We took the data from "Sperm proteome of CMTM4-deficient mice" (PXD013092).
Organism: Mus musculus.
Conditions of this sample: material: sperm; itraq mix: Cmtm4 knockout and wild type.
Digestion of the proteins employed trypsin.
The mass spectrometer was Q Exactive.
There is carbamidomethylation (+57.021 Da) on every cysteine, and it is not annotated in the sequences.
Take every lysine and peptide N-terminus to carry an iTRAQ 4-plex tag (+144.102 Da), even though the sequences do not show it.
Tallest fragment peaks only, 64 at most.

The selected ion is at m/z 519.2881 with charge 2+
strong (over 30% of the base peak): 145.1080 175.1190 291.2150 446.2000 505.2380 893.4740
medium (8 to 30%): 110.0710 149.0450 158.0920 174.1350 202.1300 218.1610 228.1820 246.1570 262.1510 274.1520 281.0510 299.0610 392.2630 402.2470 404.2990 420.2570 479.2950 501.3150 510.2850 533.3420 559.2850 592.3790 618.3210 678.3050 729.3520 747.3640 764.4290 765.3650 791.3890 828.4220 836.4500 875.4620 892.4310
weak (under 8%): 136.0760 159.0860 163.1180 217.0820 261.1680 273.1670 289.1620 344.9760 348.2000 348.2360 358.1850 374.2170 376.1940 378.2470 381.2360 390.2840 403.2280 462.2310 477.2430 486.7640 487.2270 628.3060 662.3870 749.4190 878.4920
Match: EGDLSTK - 0.99
Chemical formula: C38[13C]6H76N10[15N]2O16
Monoisotopic mass: 1036.5644 Da
Backbone bonds with an ion: 5 of 6
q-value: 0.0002
Protein: Protein-glutamine gamma-glutamyltransferase 2 (Tgm2, P21981)
Location: 381-387
Organism: Mus musculus
Observed mass: 1036.562 Da
Fragment assignments:
- tag ion, 145.1080
- a_1, 246.1570
- b_1, 274.1520
- y_1, 291.2150
- y_2, 392.2630
- b_3, 446.2000
- y_3, 479.2950
- precursor-H2O²⁺, 510.2850
- b_4, 559.2850
- y_4, 592.3790
- b_5-H2O, 628.3060
- b_6-H2O, 729.3520
- b_6, 747.3640
- y_6, 764.4290